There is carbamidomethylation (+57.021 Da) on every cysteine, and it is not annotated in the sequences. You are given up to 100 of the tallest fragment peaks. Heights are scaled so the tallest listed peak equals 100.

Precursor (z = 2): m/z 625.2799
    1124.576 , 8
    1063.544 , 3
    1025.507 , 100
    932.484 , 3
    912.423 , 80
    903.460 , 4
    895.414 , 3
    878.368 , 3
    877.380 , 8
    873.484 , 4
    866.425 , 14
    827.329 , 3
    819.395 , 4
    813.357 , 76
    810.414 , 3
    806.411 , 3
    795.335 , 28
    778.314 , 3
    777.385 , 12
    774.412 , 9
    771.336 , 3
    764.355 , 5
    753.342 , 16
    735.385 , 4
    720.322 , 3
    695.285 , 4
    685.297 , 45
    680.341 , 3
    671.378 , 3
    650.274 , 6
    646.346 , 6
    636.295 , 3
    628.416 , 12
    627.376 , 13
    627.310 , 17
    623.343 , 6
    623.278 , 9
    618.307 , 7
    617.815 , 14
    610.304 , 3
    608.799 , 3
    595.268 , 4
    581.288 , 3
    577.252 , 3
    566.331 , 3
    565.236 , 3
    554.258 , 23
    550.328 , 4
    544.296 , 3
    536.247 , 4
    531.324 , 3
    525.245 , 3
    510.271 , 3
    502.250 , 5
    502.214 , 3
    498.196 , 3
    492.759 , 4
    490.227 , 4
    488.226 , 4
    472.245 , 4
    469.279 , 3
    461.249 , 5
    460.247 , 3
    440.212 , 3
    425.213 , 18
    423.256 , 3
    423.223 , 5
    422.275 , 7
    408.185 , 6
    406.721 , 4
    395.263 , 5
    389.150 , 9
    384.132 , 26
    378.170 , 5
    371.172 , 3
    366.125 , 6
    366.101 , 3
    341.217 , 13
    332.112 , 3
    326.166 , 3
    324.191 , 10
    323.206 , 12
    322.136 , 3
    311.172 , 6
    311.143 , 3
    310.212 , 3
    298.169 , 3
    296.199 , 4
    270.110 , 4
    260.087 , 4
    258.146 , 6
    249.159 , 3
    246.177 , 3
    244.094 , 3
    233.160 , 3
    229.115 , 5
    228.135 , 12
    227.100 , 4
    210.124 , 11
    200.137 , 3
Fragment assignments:
  258.146 y2-H2O
  366.125 b3-H2O
  384.132 b3
  423.223 y3
  502.250 y9²⁺
  577.252 y5-H2O
  595.268 y5
  753.342 y7
  827.329 b8
  866.425 y8
Sequences that fit: {"DMHISAGDFEK": "good"}
Formula: C53H80N14O19S | Precursor error: +0.6 ppm | Explained intensity: 10% | Backbone bonds with an ion: 5 of 10 | Precursor neutral mass: 1248.545 Da

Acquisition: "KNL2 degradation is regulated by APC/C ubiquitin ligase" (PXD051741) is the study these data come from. The sample material stems from Arabidopsis thaliana. Conditions of this sample: extract: IgG bead affinity purification, in-gel tryptic digest. The digest was prepared with trypsin. Note that the instrument was maXis.